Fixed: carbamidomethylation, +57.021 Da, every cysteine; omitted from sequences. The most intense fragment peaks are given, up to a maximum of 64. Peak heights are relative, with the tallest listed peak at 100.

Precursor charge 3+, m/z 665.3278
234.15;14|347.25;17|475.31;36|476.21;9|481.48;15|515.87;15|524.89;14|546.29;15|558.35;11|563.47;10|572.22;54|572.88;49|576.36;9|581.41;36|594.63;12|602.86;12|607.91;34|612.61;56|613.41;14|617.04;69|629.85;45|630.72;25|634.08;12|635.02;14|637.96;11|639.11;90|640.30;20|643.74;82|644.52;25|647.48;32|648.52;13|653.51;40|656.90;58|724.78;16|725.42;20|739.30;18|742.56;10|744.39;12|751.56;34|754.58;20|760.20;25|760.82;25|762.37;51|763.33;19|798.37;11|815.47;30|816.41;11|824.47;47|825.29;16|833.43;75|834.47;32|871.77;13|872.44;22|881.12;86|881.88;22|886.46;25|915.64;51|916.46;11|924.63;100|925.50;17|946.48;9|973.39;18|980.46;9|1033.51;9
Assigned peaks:
mz,ion
234.15,y2
347.25,y3
475.31,y4
476.21,y4+i
481.48,b9^2
515.87,b10-H2O^2
524.89,b10^2
546.29,y5
581.41,b11^2
617.04,b12^2
647.48,y6
648.52,y6+i
724.78,b14^2
744.39,y7-H2O
751.56,b15-H2O^2
760.82,b15^2 or y15-H2O^2
762.37,y7
763.33,y7+i
798.37,b8
815.47,y8-H2O or b16-H2O^2
824.47,b16^2
833.43,y8
834.47,y8+i
881.12,b17^2
924.63,b18^2
946.48,y9
1033.51,y10
Match: HTGCIASAYSIADTAQLSK
Estimated confidence: firm
Also possible: n/a
Modifications: only the fixed ones | Elemental formula: C84H136N24O30S | Cleavages seen: 11 of 18 | Protein match: Shikimate dehydrogenase (NADP(+)) (aroE, A0AAC9QVJ5) | Location: 172-190 | Precursor neutral mass: 1992.962 Da

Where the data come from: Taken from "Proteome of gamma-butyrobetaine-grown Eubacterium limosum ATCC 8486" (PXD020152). The sample was prepared from Eubacterium limosum. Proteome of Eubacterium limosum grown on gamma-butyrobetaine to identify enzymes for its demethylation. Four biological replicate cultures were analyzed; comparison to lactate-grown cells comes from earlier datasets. Digestion enzyme: trypsin. Data acquired on Orbitrap Fusion. Fragment tolerance: 0.5 m/z.